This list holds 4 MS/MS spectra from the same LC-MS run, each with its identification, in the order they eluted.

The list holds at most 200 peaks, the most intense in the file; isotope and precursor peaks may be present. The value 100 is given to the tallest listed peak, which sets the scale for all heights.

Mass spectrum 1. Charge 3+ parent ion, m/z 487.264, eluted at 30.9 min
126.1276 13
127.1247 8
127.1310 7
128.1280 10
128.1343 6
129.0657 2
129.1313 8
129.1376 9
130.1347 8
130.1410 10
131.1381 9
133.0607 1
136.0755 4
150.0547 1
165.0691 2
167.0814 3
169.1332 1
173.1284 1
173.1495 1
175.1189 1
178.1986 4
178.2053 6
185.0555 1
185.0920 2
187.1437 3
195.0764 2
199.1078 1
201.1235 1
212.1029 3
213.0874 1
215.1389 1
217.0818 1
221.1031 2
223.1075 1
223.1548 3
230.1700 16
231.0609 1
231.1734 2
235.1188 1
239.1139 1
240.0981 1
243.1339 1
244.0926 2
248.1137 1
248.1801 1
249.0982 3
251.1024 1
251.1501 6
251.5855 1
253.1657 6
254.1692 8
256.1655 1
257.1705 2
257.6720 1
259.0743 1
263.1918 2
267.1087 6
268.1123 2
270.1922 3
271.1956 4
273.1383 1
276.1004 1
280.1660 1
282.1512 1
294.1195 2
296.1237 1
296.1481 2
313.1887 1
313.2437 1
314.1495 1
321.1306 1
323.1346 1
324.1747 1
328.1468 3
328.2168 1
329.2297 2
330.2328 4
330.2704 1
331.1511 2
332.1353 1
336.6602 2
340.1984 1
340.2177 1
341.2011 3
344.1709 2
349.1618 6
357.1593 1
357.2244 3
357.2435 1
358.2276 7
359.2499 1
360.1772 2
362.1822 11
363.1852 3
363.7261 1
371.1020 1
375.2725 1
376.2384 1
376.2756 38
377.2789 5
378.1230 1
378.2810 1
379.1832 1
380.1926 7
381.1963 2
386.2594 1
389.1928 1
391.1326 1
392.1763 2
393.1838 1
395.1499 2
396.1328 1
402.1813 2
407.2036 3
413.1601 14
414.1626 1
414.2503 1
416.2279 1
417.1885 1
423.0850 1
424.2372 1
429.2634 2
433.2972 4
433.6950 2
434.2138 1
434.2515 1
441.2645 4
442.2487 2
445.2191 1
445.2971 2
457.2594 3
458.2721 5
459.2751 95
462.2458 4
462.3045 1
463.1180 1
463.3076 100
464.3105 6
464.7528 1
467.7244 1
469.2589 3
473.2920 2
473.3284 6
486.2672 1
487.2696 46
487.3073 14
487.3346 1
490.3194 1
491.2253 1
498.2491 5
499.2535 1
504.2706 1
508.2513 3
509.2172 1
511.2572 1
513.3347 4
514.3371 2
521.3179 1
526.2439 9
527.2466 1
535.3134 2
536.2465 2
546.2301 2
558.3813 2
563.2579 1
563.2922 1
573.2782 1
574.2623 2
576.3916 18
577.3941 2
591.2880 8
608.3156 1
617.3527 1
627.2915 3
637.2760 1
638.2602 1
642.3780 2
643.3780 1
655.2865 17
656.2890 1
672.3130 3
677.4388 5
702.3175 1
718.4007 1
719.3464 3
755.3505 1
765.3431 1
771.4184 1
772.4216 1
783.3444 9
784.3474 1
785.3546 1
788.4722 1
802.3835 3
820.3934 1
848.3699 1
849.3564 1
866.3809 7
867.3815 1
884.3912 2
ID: M[Oxidation]QHLEQTLSK[TMT6plex] - 0.98
PTMs: oxidation on M1 and a TMT 6/10/11-plex tag on K10; Formula: C59[13C]4H107N16[15N]O20S; Monoisotopic mass: 1458.7704 Da
Fragment matches:
126.1276	reporter ion
127.1247	reporter ion
127.1310	reporter ion
128.1280	reporter ion
128.1343	reporter ion
129.1313	reporter ion
129.1376	reporter ion
130.1347	reporter ion
130.1410	reporter ion
131.1381	reporter ion
173.1284	LS-CO internal
187.1437	TL-CO internal
201.1235	LS internal
212.1029	b(2)-CH4SO
215.1389	TL internal
223.1548	y(2)-H2O^2
230.1700	whole tag
231.1734	whole tag 13C
243.1339	LE internal
251.1501	HL internal
259.0743	b(2)-NH3
276.1004	b(2)
328.1468	b(5)^2
349.1618	b(3)-CH4SO
359.2499	y(1)-NH3
362.1822	HLE-H2O internal
363.1852	HLE-H2O internal 13C
376.2756	y(1)
377.2789	y(1) 13C
378.2810	y(1) 13C2
380.1926	HLE internal
381.1963	HLE internal 13C
392.1763	b(6)^2
395.1499	b(3)-H2O
396.1328	b(3)-NH3
413.1601	b(3)
414.1626	b(3) 13C
433.6950	b(7)-H2O^2
445.2971	y(2)-H2O
462.2458	b(4)-CH4SO
463.3076	y(2)
464.3105	y(2) 13C
498.2491	a(4)
499.2535	a(4) 13C
508.2513	QHLE internal
509.2172	b(4)-NH3
526.2439	b(4)
527.2466	b(4) 13C
558.3813	y(3)-H2O
576.3916	y(3)
577.3941	y(3) 13C
591.2880	b(5)-CH4SO
627.2915	a(5)
637.2760	b(5)-H2O
638.2602	b(5)-NH3
655.2865	b(5)
656.2890	b(5) 13C
677.4388	y(4)
719.3464	b(6)-CH4SO
755.3505	a(6)
783.3444	b(6)
784.3474	b(6) 13C
785.3546	b(6) 13C2
788.4722	y(5)-NH3
820.3934	b(7)-CH4SO
866.3809	b(7)-H2O
867.3815	b(7)-H2O 13C
884.3912	b(7)

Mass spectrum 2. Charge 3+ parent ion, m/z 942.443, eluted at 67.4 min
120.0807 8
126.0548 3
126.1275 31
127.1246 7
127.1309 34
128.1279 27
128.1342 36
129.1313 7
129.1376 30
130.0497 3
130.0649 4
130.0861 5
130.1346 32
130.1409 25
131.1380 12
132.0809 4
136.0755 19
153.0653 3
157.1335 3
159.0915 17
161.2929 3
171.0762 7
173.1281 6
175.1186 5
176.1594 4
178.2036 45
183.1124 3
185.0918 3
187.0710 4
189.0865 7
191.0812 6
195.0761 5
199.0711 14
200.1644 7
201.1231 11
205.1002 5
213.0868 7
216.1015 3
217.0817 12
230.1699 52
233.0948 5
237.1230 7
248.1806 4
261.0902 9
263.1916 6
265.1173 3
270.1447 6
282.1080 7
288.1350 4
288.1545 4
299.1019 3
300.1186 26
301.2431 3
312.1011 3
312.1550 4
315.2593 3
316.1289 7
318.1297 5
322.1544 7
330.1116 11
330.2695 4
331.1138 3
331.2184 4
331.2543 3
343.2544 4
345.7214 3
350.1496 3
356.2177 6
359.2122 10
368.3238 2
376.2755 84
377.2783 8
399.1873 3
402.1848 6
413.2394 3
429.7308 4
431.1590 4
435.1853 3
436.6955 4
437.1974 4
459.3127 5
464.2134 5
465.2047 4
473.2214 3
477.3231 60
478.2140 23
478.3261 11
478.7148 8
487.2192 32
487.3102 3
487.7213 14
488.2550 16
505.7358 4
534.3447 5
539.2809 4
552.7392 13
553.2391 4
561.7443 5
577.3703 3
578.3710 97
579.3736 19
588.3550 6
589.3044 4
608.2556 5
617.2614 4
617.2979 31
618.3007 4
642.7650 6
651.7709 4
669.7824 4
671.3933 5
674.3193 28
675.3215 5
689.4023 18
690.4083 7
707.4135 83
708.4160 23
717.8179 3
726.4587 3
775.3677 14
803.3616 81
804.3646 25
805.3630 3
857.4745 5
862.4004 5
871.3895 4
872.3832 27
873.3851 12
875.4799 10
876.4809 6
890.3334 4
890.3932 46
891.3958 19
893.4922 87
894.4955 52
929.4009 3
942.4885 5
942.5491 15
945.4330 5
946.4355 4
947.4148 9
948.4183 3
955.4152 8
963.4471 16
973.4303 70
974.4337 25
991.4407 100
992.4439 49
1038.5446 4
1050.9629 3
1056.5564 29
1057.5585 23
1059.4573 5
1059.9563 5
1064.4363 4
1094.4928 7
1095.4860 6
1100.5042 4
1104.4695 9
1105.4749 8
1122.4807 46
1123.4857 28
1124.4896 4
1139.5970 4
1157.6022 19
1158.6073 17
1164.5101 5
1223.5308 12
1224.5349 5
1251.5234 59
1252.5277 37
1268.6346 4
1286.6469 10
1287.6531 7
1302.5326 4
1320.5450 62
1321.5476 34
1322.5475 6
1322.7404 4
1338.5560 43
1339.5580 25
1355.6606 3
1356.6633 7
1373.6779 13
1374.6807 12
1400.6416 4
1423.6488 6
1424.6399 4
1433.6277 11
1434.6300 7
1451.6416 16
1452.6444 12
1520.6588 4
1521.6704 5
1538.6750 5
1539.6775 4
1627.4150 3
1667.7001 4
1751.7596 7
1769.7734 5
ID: [TMT6plex]-EEEGESTMESLSETYWETTK[TMT6plex] isolated at M+1 - 0.99
PTMs: a TMT 6/10/11-plex tag on the N-terminus and a TMT 6/10/11-plex tag on K20; Formula: C115[13C]8H188N24[15N]2O47S; Monoisotopic mass: 2823.3050 Da; From protein: Tripeptidyl-peptidase 2 (Tpp2, Q64514); Taxon: Mus musculus
Fragment matches:
126.1275	reporter ion
127.1246	reporter ion
127.1309	reporter ion
128.1279	reporter ion
128.1342	reporter ion
129.1313	reporter ion
129.1376	reporter ion
130.1346	reporter ion
130.1409	reporter ion
131.1380	reporter ion
136.0755	Y immonium
159.0915	W immonium
171.0762	ST-H2O internal
173.1281	SL-CO internal
183.1124	SL-H2O internal
187.0710	EG internal
189.0865	ST internal
199.0711	ES-H2O internal
201.1231	SL internal
205.1002	TM-CO internal
217.0817	ES internal
230.1699	whole tag
233.0948	TM internal
237.1230	TY-CO internal
261.0902	ME internal
265.1173	TY internal
270.1447	SLS-H2O internal
288.1350	WE-CO internal
288.1545	SLS internal
300.1186	EST-H2O internal
316.1289	WE internal
318.1297	EST internal
322.1544	YW-CO internal
331.2184	a(1)
350.1496	YW internal
359.2122	b(1)
376.2755	y(1)
377.2783	y(1) 13C
459.3127	y(2)-H2O
477.3231	y(2)
478.3261	y(2) 13C
488.2550	b(2)
578.3710	y(3)
579.3736	y(3) 13C
589.3044	a(3)
617.2979	b(3)
618.3007	b(3) 13C
674.3193	b(4)
675.3215	b(4) 13C
689.4023	y(4)-H2O
690.4083	y(4)-H2O 13C
707.4135	y(4)
708.4160	y(4) 13C
775.3677	a(5)
803.3616	b(5)
804.3646	b(5) 13C
805.3630	b(5) 13C2
862.4004	a(6)
872.3832	b(6)-H2O
873.3851	b(6)-H2O 13C
875.4799	y(5)-H2O
876.4809	y(5)-H2O 13C
890.3932	b(6)
891.3958	b(6) 13C
893.4922	y(5)
894.4955	y(5) 13C
963.4471	a(7)
973.4303	b(7)-H2O
974.4337	b(7)-H2O 13C
991.4407	b(7)
992.4439	b(7) 13C
1038.5446	y(6)-H2O
1056.5564	y(6)
1057.5585	y(6) 13C
1094.4928	a(8)
1104.4695	b(8)-H2O
1105.4749	b(8)-H2O 13C
1122.4807	b(8)
1123.4857	b(8) 13C
1124.4896	b(8) 13C2
1139.5970	y(7)-H2O
1157.6022	y(7)
1158.6073	y(7) 13C
1223.5308	a(9)
1224.5349	a(9) 13C
1251.5234	b(9)
1252.5277	b(9) 13C
1268.6346	y(8)-H2O
1286.6469	y(8)
1287.6531	y(8) 13C
1320.5450	b(10)-H2O
1321.5476	b(10)-H2O 13C
1322.5475	b(10)-H2O 13C2
1338.5560	b(10)
1339.5580	b(10) 13C
1355.6606	y(9)-H2O
1356.6633	y(9)-NH3
1373.6779	y(9)
1374.6807	y(9) 13C
1423.6488	a(11)
1424.6399	a(11) 13C
1433.6277	b(11)-H2O
1434.6300	b(11)-H2O 13C
1451.6416	b(11)
1452.6444	b(11) 13C
1520.6588	b(12)-H2O
1521.6704	b(12)-H2O 13C
1538.6750	b(12)
1539.6775	b(12) 13C
1667.7001	b(13)

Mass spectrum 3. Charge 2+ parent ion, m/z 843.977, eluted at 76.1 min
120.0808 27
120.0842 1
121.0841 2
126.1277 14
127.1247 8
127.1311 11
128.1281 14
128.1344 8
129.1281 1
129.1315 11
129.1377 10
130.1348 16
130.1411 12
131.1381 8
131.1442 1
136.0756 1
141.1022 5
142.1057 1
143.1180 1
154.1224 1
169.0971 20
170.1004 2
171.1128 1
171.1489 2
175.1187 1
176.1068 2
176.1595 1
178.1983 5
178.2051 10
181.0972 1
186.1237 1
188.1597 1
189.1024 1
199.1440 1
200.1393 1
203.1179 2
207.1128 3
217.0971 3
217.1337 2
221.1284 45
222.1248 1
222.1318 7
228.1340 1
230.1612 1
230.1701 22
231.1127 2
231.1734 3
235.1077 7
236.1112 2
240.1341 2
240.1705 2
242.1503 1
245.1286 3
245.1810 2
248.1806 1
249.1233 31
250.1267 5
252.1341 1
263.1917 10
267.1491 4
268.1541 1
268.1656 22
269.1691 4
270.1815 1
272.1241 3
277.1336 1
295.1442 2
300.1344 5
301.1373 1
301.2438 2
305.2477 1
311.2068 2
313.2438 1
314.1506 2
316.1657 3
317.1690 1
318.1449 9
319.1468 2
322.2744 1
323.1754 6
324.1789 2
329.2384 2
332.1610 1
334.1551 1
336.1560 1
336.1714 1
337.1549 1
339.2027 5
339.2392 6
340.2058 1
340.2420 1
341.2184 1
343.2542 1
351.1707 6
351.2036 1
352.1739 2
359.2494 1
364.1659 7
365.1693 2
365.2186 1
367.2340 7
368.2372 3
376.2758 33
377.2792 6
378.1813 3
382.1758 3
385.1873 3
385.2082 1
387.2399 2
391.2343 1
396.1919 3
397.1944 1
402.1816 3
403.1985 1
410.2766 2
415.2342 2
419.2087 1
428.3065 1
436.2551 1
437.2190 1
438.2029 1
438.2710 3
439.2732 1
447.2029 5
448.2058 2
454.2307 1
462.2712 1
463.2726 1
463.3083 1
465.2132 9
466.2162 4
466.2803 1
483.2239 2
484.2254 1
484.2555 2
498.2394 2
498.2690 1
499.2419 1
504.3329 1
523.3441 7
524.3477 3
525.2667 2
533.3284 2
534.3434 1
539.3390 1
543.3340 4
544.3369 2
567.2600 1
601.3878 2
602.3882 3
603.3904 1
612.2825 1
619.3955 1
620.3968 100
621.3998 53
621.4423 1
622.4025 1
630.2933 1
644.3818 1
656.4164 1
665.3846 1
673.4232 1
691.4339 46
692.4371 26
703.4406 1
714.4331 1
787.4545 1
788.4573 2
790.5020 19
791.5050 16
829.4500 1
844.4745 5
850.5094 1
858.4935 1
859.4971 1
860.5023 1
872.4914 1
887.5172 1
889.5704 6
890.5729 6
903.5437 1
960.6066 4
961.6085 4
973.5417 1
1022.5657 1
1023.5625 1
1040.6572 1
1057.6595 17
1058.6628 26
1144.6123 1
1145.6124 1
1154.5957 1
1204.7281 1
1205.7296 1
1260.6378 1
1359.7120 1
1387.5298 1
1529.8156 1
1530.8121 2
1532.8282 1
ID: TFFSFPAVVAPFK[TMT6plex] - 0.99
PTMs: a TMT 6/10/11-plex tag on K13; Formula: C83[13C]4H124N15[15N]O18; Monoisotopic mass: 1685.9384 Da; From protein: Glycine--tRNA ligase (Gars1, Q9CZD3); Taxon: Mus musculus
Fragment matches:
120.0808	F immonium
121.0841	F immonium 13C
126.1277	reporter ion
127.1247	reporter ion
127.1311	reporter ion
128.1281	reporter ion
128.1344	reporter ion
129.1281	reporter ion
129.1315	reporter ion
129.1377	reporter ion
130.1348	reporter ion
130.1411	reporter ion
131.1381	reporter ion
131.1442	reporter ion
141.1022	PA-CO internal
142.1057	PA-CO internal 13C
143.1180	AV-CO internal
169.0971	PA internal
170.1004	PA internal 13C
171.1128	AV internal
171.1489	VV-CO internal
199.1440	VV internal
207.1128	FS-CO internal
217.0971	FS-H2O internal
217.1337	FP-CO internal
221.1284	a(2)
222.1318	a(2) 13C
230.1701	whole tag
231.1127	b(2)-H2O
231.1734	whole tag 13C
235.1077	FS internal
236.1112	FS internal 13C
245.1286	FP internal
249.1233	b(2)
250.1267	b(2) 13C
267.1491	FF-CO internal
268.1541	FF-CO internal 13C
268.1656	PAV internal
269.1691	PAV internal 13C
270.1815	AVV internal
295.1442	FF internal
314.1506	SFP-H2O internal
316.1657	FPA internal
317.1690	FPA internal 13C
332.1610	SFP internal
341.2184	AVVA internal
359.2494	y(1)-NH3
364.1659	FFS-H2O internal
365.1693	FFS-H2O internal 13C
367.2340	PAVV internal
368.2372	PAVV internal 13C
376.2758	y(1)
377.2792	y(1) 13C
378.1813	b(3)-H2O
382.1758	FFS internal
396.1919	b(3)
397.1944	b(3) 13C
403.1985	SFPA internal
415.2342	FPAV internal
438.2710	PAVVA internal
439.2732	PAVVA internal 13C
465.2132	b(4)-H2O
466.2162	b(4)-H2O 13C
483.2239	b(4)
484.2254	b(4) 13C
523.3441	y(2)
524.3477	y(2) 13C
602.3882	y(3)-H2O
603.3904	y(3)-H2O 13C
612.2825	b(5)-H2O
620.3968	y(3)
621.3998	y(3) 13C
622.4025	y(3) 13C2
630.2933	b(5)
673.4232	y(4)-H2O
691.4339	y(4)
692.4371	y(4) 13C
790.5020	y(5)
791.5050	y(5) 13C
889.5704	y(6)
890.5729	y(6) 13C
960.6066	y(7)
961.6085	y(7) 13C
1057.6595	y(8)
1204.7281	y(9)

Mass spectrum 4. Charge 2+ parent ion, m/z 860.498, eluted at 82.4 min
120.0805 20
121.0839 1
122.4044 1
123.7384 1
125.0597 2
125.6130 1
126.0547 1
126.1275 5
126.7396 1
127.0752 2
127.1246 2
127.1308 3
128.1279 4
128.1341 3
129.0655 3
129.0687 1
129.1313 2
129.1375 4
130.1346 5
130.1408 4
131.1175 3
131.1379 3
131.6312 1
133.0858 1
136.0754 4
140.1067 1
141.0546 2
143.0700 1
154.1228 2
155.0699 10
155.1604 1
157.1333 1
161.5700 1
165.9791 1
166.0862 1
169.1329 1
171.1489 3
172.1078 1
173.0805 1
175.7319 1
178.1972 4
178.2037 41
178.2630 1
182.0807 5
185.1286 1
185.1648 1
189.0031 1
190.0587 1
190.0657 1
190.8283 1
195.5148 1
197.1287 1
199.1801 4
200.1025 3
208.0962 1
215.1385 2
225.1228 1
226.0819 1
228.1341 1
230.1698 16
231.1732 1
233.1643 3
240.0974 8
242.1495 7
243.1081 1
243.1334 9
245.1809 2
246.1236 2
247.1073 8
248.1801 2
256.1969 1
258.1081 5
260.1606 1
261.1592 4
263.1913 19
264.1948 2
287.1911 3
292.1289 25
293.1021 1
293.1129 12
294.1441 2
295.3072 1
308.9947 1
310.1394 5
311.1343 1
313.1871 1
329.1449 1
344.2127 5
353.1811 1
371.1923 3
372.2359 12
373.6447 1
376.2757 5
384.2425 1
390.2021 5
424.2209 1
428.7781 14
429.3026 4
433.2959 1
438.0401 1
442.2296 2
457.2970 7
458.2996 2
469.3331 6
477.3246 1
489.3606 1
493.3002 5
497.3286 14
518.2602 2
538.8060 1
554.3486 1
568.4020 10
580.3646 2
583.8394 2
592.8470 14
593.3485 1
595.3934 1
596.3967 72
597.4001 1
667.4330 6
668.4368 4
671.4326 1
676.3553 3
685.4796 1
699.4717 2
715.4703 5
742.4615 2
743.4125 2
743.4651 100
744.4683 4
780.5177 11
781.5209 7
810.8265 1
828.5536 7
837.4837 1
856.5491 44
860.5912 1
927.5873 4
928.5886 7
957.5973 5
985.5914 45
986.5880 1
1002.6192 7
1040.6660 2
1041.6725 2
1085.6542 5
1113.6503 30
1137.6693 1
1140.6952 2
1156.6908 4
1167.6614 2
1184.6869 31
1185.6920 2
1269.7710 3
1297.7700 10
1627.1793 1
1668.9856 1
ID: [TMT6plex]-GPLVFLEQALIQY - 0.99
PTMs: a TMT 6/10/11-plex tag on the N-terminus; Formula: C80[13C]4H131N16[15N]O21; Monoisotopic mass: 1718.9810 Da; From protein: Serine--tRNA ligase, cytoplasmic (Sars1, P26638); Taxon: Mus musculus
Fragment matches:
120.0805	F immonium
121.0839	F immonium 13C
126.1275	reporter ion
127.1246	reporter ion
127.1308	reporter ion
128.1279	reporter ion
128.1341	reporter ion
129.1313	reporter ion
129.1375	reporter ion
130.1346	reporter ion
130.1408	reporter ion
131.1379	reporter ion
136.0754	Y immonium
157.1333	AL-CO internal
172.1078	QA-CO internal
182.0807	y(1)
185.1286	AL internal
200.1025	QA internal
215.1385	LE-CO internal
225.1228	LE-H2O internal
230.1698	whole tag
231.1732	whole tag 13C
233.1643	FL-CO internal
240.0974	EQ-H2O internal
242.1495	IQ internal
243.1334	LE internal
258.1081	EQ internal
261.1592	FL internal
287.1911	b(1)
292.1289	y(2)-H2O
293.1129	y(2)-NH3
310.1394	y(2)
311.1343	EQA-H2O internal
313.1871	QAL internal
329.1449	EQA internal
353.1811	LEQ-H2O internal
371.1923	LEQ internal
384.2425	b(2)
390.2021	FLE internal
442.2296	LEQA internal
469.3331	a(3)
497.3286	b(3)
518.2602	FLEQ internal
568.4020	a(4)
596.3967	b(4)
597.4001	b(4) 13C
715.4703	a(5)
743.4651	b(5)
744.4683	b(5) 13C
828.5536	a(6)
856.5491	b(6)
957.5973	a(7)
985.5914	b(7)
986.5880	b(7) 13C
1085.6542	a(8)
1113.6503	b(8)
1156.6908	a(9)
1167.6614	b(9)-NH3
1184.6869	b(9)
1185.6920	b(9) 13C
1269.7710	a(10)
1297.7700	b(10)

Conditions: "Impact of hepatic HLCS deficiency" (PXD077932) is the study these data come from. The sample was prepared from Mus musculus. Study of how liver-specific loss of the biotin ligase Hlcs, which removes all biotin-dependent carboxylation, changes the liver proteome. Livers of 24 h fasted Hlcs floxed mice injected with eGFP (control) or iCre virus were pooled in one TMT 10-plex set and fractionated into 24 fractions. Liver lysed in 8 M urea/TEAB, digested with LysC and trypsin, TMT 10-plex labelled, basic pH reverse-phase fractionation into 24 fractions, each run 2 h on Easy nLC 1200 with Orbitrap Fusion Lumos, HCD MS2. Experimental condition: run type: fraction series; material: liver; genotype: Hlcs floxed; time: 24 h fasted; tmt mix: eGFP-injected control and iCre-injected Hlcs liver knockout; fraction: 24. Cleavage enzyme: trypsin. The peptide ions were fragmented by HCD; the mass spectrometer was Orbitrap Fusion Lumos.